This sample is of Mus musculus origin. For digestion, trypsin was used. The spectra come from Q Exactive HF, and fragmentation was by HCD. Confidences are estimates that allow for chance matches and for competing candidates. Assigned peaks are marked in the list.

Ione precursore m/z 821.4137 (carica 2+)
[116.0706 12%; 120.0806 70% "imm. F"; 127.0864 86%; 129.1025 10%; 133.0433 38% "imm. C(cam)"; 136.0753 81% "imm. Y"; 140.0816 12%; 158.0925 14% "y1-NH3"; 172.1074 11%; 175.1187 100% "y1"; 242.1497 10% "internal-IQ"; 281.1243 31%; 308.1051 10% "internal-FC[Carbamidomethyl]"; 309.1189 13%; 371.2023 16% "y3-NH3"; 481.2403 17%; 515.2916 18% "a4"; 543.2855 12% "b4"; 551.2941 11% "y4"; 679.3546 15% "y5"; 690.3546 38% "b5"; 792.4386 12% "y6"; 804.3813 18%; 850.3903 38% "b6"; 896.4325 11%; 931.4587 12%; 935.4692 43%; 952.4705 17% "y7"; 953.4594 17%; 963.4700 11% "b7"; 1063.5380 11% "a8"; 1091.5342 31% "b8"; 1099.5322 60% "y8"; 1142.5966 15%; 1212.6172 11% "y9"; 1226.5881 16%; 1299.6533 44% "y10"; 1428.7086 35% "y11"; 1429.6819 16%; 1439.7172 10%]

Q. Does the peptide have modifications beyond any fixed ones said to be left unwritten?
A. Reportable modification: yes; carbamidomethylation on the N-terminus and carbamidomethylation on C6.

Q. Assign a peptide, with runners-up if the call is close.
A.
  [Carbamidomethyl]-RESIFC[Carbamidomethyl]IQYNVR - 0.90

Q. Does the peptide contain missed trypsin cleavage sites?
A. 1, on the C-terminal side of R1.

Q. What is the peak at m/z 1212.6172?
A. The signal at m/z 1212.6172 corresponds to y9, namely the last 9 residues (IFCIQYNVR), charge 1+.

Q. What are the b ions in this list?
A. b4, b5, b6, b7 and b8.

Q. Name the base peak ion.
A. The m/z 175.1187 peak is y1, meaning the last residue (R), charge 1+.